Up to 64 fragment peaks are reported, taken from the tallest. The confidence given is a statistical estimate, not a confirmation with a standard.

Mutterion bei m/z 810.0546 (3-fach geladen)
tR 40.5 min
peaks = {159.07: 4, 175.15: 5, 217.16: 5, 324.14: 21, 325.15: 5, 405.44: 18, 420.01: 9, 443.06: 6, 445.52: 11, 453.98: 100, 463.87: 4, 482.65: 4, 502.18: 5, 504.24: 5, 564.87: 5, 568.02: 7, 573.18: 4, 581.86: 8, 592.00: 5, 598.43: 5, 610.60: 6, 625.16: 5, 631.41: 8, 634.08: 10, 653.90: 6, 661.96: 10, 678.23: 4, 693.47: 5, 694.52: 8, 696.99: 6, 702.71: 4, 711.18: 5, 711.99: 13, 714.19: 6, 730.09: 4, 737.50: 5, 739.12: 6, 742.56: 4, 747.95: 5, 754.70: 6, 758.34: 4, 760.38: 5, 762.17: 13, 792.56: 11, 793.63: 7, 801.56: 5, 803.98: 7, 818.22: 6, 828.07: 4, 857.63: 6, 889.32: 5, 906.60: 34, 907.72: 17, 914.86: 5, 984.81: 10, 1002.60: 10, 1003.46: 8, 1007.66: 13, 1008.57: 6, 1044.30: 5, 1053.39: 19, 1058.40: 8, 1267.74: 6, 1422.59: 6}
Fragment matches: 175.15 [y1 +R], 405.44 [y7^2], 906.60 [y8 +P], 453.98 [y8^2], 1007.66 [y9 +T], 634.08 [y12^2 +GSD], 984.81 [y18^2], 1053.39 [y19^2 +H], 324.14 [b2 +WH], 631.41 [b5 +HAV], 760.38 [b6 +E], 889.32 [b7 +E], 445.52 [b7^2], 1002.60 [b8 +I], 581.86 [b9^2 +C(+57.02)], 653.90 [b11^2 +GS], 694.52 [y6-H2O], 792.56 [y7-NH3], 801.56 [b14-H2O^2], 762.17 [b13^2 or y14-NH3^2], 793.63 [y7-NH3 isotope], 907.72 [y8 isotope], 1003.46 [b8 isotope], 1008.57 [y9 isotope]
Potential peptides:
  WHHAVEEIC(+57.02)GSDTPPSVTHLR: confident, 99%
PTMs: carbamidomethylation on C9
Molecular formula: C105H158N32O33S
Precursor error: +1.2 ppm
Matched intensity: 62%
Cleavages seen: 12 of 20
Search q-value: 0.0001
From protein: Thioredoxin reductase (trxB, A0A1S1P1D4)
Location: 201-221
Measured neutral mass: 2427.142 Da
Stretches of unproven order: W1-H2, A4-V5, G10-S11, P15-L20

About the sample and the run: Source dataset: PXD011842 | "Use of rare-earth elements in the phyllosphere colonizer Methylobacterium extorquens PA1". Material from Methylorubrum extorquens PA1 was analysed. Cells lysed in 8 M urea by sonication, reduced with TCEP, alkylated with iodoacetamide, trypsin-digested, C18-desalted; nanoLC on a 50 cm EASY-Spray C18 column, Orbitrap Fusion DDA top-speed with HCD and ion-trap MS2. Enzyme: trypsin. The fragmentation method was HCD, and the measurements were made on Orbitrap Fusion. Fragment m/z values are accurate only to about 0.5.